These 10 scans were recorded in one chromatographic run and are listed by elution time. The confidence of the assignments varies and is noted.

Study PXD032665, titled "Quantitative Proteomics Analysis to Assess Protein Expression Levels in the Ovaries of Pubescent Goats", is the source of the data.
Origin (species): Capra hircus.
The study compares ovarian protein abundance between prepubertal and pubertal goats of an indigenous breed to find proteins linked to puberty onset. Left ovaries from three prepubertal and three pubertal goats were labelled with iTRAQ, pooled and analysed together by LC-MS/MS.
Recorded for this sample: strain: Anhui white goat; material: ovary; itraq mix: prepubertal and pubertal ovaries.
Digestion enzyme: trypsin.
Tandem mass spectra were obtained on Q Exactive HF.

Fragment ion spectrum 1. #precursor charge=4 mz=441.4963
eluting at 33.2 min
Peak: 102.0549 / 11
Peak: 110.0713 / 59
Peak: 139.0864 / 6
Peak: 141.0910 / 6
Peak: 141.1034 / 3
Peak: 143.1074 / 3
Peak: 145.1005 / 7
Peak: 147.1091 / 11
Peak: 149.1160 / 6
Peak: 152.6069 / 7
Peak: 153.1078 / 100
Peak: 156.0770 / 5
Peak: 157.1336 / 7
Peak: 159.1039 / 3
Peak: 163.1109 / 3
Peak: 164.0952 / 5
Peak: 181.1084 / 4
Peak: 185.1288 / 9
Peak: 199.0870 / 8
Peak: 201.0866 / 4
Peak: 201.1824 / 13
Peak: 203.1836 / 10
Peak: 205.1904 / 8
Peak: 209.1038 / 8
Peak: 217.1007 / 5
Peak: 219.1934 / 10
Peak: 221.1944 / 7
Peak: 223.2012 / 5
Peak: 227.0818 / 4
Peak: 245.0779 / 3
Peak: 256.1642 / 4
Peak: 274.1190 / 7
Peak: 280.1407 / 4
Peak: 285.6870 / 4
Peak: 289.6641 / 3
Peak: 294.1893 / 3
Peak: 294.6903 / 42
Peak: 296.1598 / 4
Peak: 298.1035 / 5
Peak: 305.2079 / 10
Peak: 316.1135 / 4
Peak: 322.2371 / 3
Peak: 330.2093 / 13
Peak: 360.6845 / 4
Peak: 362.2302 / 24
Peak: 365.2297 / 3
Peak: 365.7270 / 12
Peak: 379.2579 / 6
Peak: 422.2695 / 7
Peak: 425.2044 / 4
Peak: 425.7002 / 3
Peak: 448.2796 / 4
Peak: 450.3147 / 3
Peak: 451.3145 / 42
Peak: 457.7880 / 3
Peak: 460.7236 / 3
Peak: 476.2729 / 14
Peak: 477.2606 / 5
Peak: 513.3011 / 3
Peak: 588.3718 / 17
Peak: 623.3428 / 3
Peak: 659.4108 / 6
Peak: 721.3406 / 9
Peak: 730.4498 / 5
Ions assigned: y1 +K(+304.21) 451.3145 | y2 +H 588.3718 | y2 2+ 294.6903 | y3 +A 659.4108 | y3 2+ 330.2093 | y4 +A 730.4498 | y4 2+ 365.7270 | y5 2+ +L 422.2695 | y6 2+ +A 457.7880 | b1 +(+304.21)-G 362.2302 | b2 +N 476.2729 | b3 +F 623.3428 | y7-H2O 2+ 513.3011 | a2 448.2796 | int(AL-CO) 157.1336 | int(AH-CO) 181.1084 | int(AL) 185.1288 | int(EA) 201.0866 | int(AH) 209.1038 | int(ALA) 256.1642 | int(AAH) 280.1407 | int(D(-18.01)EA) 298.1035 | imm(E) 102.0549 | imm(H) 110.0713
Proposed sequence: (+304.21)-GNFD(-18.01)EALAAHK(+304.21) [low, 50%] / (+304.21)-GNFDE(-18.01)ALAAHK(+304.21) [low, 40%]
Localization is not certain.

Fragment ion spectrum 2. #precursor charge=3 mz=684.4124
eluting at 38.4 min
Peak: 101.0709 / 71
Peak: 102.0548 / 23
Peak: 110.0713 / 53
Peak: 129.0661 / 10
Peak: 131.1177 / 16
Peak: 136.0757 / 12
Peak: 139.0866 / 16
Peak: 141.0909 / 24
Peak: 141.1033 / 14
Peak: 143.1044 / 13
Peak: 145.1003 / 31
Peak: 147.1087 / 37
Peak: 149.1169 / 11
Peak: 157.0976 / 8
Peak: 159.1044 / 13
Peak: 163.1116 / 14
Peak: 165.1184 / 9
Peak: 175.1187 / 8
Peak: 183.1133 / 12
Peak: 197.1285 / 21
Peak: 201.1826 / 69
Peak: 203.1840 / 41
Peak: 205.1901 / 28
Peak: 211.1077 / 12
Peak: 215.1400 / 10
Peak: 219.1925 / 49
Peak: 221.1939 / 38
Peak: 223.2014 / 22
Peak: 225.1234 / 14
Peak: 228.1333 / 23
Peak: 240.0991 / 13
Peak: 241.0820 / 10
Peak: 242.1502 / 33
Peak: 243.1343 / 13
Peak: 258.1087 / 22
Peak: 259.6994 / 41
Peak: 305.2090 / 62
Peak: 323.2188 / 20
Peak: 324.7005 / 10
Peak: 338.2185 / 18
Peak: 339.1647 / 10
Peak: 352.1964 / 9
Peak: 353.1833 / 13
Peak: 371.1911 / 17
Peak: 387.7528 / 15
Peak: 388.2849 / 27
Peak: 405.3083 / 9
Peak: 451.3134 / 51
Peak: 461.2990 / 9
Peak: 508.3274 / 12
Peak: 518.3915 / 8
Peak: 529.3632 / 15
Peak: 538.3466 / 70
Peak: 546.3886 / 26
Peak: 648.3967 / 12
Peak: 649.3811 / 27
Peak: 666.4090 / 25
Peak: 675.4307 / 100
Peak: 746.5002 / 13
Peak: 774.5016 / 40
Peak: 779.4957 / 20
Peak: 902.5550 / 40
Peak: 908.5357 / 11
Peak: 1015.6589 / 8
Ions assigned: y1 +K(+304.21) 451.3134 | y2 +S 538.3466 | y3 +Q 666.4090 | y4 +L 779.4957 | y5 +E 908.5357 | b2 +K(+304.21)L 546.3886 | b3 +E 675.4307 | b3 2+ 338.2185 | b4 +V 774.5016 | b4 2+ 387.7528 | b5 +Q 902.5550 | b6 +L 1015.6589 | b6 2+ 508.3274 | y3-H2O 648.3967 | y3-NH3 649.3811 | y3-H2O 2+ 324.7005 | b2-NH3 529.3632 | a1 405.3083 | a2 518.3915 | a4 746.5002 | int(LQE) 371.1911 | imm(Q) 101.0709 | imm(E) 102.0548 | whole tag 305.2090
Proposed sequence: K(+304.21)LEVQLQELQSK(+304.21) [very high, 98%]

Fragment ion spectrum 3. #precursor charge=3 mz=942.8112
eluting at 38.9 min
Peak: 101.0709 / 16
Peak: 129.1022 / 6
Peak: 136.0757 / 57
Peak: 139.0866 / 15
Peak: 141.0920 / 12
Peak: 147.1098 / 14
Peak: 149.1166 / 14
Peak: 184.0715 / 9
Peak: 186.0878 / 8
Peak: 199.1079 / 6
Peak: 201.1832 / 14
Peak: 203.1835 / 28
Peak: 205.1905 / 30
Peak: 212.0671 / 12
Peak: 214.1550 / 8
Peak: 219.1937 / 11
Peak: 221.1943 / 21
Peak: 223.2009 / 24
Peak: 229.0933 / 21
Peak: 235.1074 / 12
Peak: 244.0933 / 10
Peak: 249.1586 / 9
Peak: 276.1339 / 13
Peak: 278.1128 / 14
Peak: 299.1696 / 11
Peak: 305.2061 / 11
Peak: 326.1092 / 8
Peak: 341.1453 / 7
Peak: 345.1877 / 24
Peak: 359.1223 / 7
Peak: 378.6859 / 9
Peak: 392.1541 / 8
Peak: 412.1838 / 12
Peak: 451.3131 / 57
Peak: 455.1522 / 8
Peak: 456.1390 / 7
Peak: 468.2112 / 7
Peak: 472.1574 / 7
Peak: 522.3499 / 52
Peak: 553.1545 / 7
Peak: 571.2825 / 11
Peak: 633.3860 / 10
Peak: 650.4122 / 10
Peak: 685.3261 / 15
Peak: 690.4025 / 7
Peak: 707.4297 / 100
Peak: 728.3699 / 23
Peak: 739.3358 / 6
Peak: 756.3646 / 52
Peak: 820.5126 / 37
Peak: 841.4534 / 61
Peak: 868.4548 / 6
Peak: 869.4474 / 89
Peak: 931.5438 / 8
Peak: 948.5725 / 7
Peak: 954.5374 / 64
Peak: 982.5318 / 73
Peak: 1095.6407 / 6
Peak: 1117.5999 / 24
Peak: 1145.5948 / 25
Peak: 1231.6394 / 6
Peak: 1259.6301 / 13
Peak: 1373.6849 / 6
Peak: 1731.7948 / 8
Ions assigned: y1 +K(+304.21) 451.3131 | y2 +A 522.3499 | y3 +Q 650.4122 | y4 +G 707.4297 | y5 +I 820.5126 | y6 +Q 948.5725 | y7 +F 1095.6407 | b3 +TSR 345.1877 | b5 +PE 571.2825 | b6 +N 685.3261 | b7 +A 756.3646 | b7 2+ 378.6859 | b8 +I 869.4474 | b9 +I 982.5318 | b10 +Y 1145.5948 | b11 +N 1259.6301 | b12 +N 1373.6849 | b15 +NED 1731.7948 | y3-NH3 633.3860 | y4-NH3 690.4025 | y6-NH3 931.5438 | b7-NH3 739.3358 | a7 728.3699 | a8 841.4534 | a9 954.5374 | a10 1117.5999 | a11 1231.6394 | int(NA) 186.0878 | int(NN) 229.0933 | int(EN) 244.0933 | int(FQ) 276.1339 | int(YN) 278.1128 | int(NAI) 299.1696 | int(PEN) 341.1453 | int(NED) 359.1223 | int(YNN) 392.1541 | int(PENA) 412.1838 | imm(Q) 101.0709 | imm(Y) 136.0757
Proposed sequence: TSRPENAIIYNNNEDFQIGQAK(+304.21) [very high, 99%]

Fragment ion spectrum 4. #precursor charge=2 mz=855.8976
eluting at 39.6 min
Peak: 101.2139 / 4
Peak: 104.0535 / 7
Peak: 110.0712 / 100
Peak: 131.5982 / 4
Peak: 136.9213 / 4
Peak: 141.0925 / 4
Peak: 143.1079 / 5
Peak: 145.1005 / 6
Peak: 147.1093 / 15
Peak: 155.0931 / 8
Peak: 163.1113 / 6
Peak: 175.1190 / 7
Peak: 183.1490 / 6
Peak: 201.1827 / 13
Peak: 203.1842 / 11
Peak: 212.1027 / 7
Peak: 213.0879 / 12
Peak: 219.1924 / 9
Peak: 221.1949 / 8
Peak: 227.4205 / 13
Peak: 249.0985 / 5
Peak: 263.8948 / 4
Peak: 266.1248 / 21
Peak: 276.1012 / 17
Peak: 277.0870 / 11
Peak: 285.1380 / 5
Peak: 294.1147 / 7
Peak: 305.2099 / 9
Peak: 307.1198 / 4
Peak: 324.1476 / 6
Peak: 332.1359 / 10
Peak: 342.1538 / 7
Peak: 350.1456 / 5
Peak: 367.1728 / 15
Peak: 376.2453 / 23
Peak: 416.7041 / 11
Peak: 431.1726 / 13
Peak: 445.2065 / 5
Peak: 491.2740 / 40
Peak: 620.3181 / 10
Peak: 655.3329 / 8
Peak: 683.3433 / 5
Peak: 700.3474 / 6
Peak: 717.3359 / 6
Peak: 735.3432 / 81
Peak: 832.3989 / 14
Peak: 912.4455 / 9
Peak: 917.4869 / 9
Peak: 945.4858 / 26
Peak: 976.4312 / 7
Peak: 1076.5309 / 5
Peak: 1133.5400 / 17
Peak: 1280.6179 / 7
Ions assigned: y2 +QM(+15.99) 294.1147 | y3 +H 431.1726 | y8 976.4312 | b1 +(+304.21)-A 376.2453 | b2 +D 491.2740 | b3 +E 620.3181 | b4 +D 735.3432 | b5 +P 832.3989 | b6 +I 945.4858 | b7 +M 1076.5309 | b8 +G 1133.5400 | b9 +F 1280.6179 | y2-H2O 276.1012 | y2-NH3 277.0870 | y3-CH4SO 367.1728 | b4-H2O 717.3359 | b10-H2O 2+ 700.3474 | a6 917.4869 | int(DP) 213.0879 | int(HQ) 266.1248 | int(GFH) 342.1538 | imm(M) 104.0535 | imm(H) 110.0712 | whole tag 305.2099
Proposed sequence: (+304.21)-ADEDPIMGFHQM(+15.99) [high, 90%]

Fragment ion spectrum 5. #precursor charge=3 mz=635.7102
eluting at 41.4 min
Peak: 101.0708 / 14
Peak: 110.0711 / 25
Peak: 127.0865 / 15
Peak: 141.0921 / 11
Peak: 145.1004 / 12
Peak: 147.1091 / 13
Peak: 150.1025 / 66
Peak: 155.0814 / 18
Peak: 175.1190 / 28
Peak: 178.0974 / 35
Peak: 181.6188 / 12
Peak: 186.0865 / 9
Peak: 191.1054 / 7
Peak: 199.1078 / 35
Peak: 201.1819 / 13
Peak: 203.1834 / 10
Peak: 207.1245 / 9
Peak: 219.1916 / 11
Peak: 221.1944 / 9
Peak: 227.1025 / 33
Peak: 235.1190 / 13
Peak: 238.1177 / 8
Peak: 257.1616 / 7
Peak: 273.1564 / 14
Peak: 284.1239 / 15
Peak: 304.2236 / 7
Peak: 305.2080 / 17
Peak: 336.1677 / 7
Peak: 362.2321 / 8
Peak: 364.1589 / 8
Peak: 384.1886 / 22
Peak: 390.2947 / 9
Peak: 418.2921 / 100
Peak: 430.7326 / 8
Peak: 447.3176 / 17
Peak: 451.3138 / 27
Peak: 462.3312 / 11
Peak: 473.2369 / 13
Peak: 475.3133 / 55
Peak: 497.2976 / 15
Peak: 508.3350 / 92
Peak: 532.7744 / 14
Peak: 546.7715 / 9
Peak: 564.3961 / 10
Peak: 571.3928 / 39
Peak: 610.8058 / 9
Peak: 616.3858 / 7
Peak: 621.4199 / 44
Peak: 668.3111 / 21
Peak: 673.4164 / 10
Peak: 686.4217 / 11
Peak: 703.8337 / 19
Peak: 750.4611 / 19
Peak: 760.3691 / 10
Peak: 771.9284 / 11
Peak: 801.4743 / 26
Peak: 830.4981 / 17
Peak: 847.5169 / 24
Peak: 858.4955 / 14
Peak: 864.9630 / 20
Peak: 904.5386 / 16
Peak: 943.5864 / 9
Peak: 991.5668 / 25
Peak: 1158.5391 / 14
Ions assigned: y1 +K(+304.21) 451.3138 | y2 +I 564.3961 | y3 +E(+57.02) 750.4611 | y4 +P 847.5169 | y5 +G 904.5386 | y6 +S 991.5668 | b1 +(+304.21)-L 418.2921 | b3 +PT 616.3858 | b4 +G 673.4164 | b5 +Q 801.4743 | y4-NH3 830.4981 | a1 390.2947 | imm(Q) 101.0708 | whole tag 305.2080
Proposed sequence: (+304.21)-LPTGQISGPE(+57.02)IK(+304.21) [low, 60%]

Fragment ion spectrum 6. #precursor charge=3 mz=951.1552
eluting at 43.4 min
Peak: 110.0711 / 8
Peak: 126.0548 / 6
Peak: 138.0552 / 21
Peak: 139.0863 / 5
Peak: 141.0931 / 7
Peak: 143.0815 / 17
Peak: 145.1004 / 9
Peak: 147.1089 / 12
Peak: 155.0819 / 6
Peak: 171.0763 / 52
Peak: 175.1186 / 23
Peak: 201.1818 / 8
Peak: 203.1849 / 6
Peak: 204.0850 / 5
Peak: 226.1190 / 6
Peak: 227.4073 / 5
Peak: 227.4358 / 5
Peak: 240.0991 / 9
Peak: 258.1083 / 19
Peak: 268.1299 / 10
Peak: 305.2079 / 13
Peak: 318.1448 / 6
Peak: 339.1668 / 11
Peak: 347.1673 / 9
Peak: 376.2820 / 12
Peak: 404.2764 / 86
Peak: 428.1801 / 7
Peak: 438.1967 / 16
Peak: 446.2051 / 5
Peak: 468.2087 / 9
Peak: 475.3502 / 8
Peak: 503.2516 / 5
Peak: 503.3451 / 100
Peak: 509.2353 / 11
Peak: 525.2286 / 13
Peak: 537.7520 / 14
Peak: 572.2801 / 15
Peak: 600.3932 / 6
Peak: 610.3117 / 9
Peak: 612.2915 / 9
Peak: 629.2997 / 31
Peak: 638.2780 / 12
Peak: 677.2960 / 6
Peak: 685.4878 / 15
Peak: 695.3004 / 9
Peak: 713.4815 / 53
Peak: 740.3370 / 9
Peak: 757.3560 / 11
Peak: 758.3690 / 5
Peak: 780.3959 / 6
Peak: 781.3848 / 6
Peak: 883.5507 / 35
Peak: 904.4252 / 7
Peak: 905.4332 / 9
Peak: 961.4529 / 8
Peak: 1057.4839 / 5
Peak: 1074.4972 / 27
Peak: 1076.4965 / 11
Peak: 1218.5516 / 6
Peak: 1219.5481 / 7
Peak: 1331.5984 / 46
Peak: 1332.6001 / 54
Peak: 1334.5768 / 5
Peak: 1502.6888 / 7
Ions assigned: y1 +R 175.1186 | y3 +GD 347.1673 | y5 +PQ 572.2801 | y6 +G 629.2997 | y7 +Q 757.3560 | y8 +F 904.4252 | y9 +G 961.4529 | y10 +P(+15.99) 1074.4972 | y10 2+ 537.7520 | y12 +GS 1218.5516 | y13 +P(+15.99) 1331.5984 | b1 +(+304.21)-V 404.2764 | b2 +V 503.3451 | b3 +P 600.3932 | b4 +L 713.4815 | b6 +P(+15.99)G 883.5507 | y7-NH3 740.3370 | y10-NH3 1057.4839 | a1 376.2820 | a2 475.3502 | a4 685.4878 | int(P(+15.99)G-CO) 143.0815 | int(GP) 155.0819 | int(P(+15.99)G) 171.0763 | int(PQ) 226.1190 | int(GAE-H2O) 240.0991 | int(GAE) 258.1083 | int(P(+15.99)GP) 268.1299 | int(P(+15.99)GF) 318.1448 | int(PP(+15.99)GA) 339.1668 | int(P(+15.99)GAEG) 428.1801 | int(P(+15.99)GPP(+15.99)G) 438.1967 | int(P(+15.99)GFQ) 446.2051 | int(PP(+15.99)GAE) 468.2087 | int(P(+15.99)GPP(+15.99)GA) 509.2353 | int(PP(+15.99)GAEG) 525.2286 | y12 isotope 1219.5481 | y13 isotope 1332.6001
Proposed sequence: (+304.21)-VVPLP(+15.99)GPP(+15.99)GAEGLP(+15.99)GSP(+15.99)GFQGPQGDR [moderate, 70%]

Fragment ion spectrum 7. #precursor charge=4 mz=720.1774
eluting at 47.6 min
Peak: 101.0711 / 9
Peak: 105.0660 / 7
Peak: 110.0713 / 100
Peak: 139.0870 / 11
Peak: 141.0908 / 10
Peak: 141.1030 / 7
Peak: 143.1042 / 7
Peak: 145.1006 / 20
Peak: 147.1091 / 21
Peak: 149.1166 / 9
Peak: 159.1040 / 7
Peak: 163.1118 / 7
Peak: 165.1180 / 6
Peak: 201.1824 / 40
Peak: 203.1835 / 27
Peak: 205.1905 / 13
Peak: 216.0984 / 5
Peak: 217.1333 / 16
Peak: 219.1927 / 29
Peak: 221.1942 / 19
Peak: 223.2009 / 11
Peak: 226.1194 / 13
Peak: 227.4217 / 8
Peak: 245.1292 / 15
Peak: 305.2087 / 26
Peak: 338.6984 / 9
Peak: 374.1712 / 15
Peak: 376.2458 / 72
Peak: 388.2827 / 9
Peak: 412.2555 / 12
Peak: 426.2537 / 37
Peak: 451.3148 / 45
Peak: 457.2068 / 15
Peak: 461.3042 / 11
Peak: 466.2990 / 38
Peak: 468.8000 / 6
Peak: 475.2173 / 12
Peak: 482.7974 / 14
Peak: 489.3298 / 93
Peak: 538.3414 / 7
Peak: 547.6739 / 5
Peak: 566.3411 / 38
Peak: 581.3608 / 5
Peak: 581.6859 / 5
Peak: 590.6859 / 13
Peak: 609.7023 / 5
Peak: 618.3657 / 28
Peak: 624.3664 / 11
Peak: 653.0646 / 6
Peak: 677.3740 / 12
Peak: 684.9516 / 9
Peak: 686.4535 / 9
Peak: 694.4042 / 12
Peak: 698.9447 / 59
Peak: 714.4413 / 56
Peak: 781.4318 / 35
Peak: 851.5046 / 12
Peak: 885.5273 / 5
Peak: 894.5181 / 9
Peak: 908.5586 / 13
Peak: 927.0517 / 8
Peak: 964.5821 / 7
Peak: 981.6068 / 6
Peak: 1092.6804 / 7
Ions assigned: y1 +K(+304.21) 451.3148 | y2 +N(+0.98) 566.3411 | y3 +Q 694.4042 | y4 +S 781.4318 | y5 +L 894.5181 | b1 +(+304.21)-A 376.2458 | b2 +L 489.3298 | b4 +PQ 714.4413 | b5 +H 851.5046 | b5 2+ 426.2537 | b6 +L 964.5821 | b6 2+ 482.7974 | b7 2+ +K(+304.21) 698.9447 | b7 3+ 466.2990 | b9 3+ +PF 547.6739 | b10 2+ +E 885.5273 | b10 3+ 590.6859 | b11 3+ +T 624.3664 | y3-NH3 677.3740 | b11-H2O 2+ 927.0517 | int(SQ) 216.0984 | int(PF-CO) 217.1333 | int(PQ) 226.1194 | int(PF) 245.1292 | int(PFE) 374.1712 | int(PFET) 475.2173 | int(PQHLK(+304.21)) 908.5586 | imm(Q) 101.0711 | imm(H) 110.0713 | whole tag 305.2087
Proposed sequence: (+304.21)-ALPQHLK(+304.21)PFETLLSQN(+0.98)K(+304.21) [very high, 99%]

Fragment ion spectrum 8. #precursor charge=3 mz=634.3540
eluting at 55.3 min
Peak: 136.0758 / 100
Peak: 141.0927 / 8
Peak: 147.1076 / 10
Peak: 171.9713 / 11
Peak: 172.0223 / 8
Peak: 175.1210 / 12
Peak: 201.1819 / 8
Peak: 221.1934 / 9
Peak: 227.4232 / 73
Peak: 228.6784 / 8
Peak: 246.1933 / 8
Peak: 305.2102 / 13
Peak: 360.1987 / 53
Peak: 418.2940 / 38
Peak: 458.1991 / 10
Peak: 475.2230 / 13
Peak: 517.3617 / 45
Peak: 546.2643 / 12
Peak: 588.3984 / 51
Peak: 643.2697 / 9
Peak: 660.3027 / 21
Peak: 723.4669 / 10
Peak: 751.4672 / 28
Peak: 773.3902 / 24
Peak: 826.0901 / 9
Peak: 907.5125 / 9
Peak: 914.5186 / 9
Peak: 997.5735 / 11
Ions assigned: y1 +R 175.1210 | y3 +GQ 360.1987 | y4 +N(+0.98) 475.2230 | y5 +A 546.2643 | y6 +N 660.3027 | y7 +I 773.3902 | b1 +(+304.21)-L 418.2940 | b2 +V 517.3617 | b3 +A 588.3984 | b4 +Y 751.4672 | b5 +Y 914.5186 | y4-NH3 458.1991 | y6-NH3 643.2697 | b6-H2O 997.5735 | a4 723.4669 | imm(Y) 136.0758 | whole tag 305.2102
Proposed sequence: (+304.21)-LVAYYTLINAN(+0.98)GQR [very high, 99%]

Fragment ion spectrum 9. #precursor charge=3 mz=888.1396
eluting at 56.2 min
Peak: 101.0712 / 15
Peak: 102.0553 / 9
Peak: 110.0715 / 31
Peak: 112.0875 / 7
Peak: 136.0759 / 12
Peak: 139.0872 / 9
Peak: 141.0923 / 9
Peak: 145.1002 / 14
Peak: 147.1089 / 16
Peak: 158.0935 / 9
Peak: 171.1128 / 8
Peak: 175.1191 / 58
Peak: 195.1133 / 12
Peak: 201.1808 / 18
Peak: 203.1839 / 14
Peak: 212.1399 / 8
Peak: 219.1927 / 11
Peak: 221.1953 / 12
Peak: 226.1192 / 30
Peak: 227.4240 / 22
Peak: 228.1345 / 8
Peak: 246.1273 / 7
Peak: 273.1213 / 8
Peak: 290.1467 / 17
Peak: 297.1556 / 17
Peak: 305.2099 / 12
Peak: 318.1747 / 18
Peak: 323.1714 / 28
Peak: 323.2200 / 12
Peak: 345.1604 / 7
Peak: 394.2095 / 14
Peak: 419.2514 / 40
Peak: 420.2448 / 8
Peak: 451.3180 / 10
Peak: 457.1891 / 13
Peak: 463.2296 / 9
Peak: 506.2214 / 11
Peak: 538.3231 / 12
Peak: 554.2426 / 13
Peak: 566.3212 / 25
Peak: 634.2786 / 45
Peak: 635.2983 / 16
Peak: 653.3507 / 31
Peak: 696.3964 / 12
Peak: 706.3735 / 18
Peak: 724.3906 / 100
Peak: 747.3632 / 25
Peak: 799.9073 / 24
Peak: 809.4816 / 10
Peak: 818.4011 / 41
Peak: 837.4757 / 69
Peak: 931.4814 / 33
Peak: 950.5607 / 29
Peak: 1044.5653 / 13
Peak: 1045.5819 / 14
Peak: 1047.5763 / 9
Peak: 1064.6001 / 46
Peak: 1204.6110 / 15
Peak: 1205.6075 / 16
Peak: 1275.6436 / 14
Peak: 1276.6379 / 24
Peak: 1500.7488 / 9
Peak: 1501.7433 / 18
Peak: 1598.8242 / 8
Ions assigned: y1 +R 175.1191 | y2 +D 290.1467 | y4 +SE 506.2214 | y6 +GA 634.2786 | y7 +I 747.3632 | y8 +A 818.4011 | y9 +L 931.4814 | y10 +I 1044.5653 | y11 +C(+57.02) 1204.6110 | y12 +A 1275.6436 | y14 +PQ 1500.7488 | b1 +(+304.21)-N 419.2514 | b2 +F 566.3212 | b3 +S 653.3507 | b4 +A 724.3906 | b5 +I 837.4757 | b6 +I 950.5607 | b7 +N 1064.6001 | y1-NH3 158.0935 | y2-NH3 273.1213 | b4-H2O 706.3735 | b7-NH3 1047.5763 | a2 538.3231 | a4 696.3964 | a5 809.4816 | int(IG) 171.1128 | int(PP) 195.1133 | int(PQ) 226.1192 | int(IN) 228.1345 | int(PQA) 297.1556 | int(PPQ) 323.1714 | int(AC(+57.02)I) 345.1604 | int(PPQA) 394.2095 | int(PQAC(+57.02)) 457.1891 | int(PPQAC(+57.02)) 554.2426 | imm(Q) 101.0712 | imm(E) 102.0553 | imm(R-NH3) 112.0875 | whole tag 305.2099 | y11 isotope 1205.6075 | y12 isotope 1276.6379 | y14 isotope 1501.7433
Proposed sequence: (+304.21)-NFSAIINPPQAC(+57.02)ILAIGASEDR at M+1 [very high, 98%]

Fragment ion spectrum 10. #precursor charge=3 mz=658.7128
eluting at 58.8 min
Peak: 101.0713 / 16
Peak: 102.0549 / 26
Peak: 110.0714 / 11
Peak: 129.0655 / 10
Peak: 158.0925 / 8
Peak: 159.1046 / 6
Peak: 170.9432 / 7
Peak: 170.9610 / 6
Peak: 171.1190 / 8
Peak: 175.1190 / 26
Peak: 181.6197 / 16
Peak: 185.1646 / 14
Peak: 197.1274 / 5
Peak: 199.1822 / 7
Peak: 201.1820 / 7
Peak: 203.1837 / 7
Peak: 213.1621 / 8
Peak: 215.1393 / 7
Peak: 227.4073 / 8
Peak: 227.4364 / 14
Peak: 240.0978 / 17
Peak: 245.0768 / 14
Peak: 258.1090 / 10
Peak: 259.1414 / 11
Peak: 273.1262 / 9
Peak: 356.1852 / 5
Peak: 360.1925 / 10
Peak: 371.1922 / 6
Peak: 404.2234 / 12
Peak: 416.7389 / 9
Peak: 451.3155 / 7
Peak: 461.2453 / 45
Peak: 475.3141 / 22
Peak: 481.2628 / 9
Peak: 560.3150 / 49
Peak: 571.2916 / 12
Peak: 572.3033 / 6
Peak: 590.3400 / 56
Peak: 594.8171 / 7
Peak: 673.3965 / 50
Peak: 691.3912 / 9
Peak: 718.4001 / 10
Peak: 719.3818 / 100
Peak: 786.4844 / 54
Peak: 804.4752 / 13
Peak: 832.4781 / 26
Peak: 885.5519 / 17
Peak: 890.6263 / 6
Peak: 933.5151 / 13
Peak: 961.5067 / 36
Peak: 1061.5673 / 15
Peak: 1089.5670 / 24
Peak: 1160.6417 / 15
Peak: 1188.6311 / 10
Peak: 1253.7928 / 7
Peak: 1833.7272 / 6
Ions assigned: y1 +R 175.1190 | y4 +GAT 404.2234 | y5 +G 461.2453 | y6 +V 560.3150 | y7 +L 673.3965 | y8 +I 786.4844 | y9 +V 885.5519 | b2 +(+304.21)-LD(+57.02) 590.3400 | b3 +E 719.3818 | b4 +I 832.4781 | b5 +E 961.5067 | b6 +Q 1089.5670 | b7 +V 1188.6311 | y1-NH3 158.0925 | y2-NH3 259.1414 | a3 691.3912 | a4 804.4752 | a5 933.5151 | a6 1061.5673 | a7 1160.6417 | int(GA) 129.0655 | int(EQ-H2O) 240.0978 | int(EQ) 258.1090 | int(IEQ) 371.1922 | imm(Q) 101.0713 | imm(E) 102.0549
Proposed sequence: (+304.21)-LD(+57.02)EIEQVILVGGATR [low, 45%]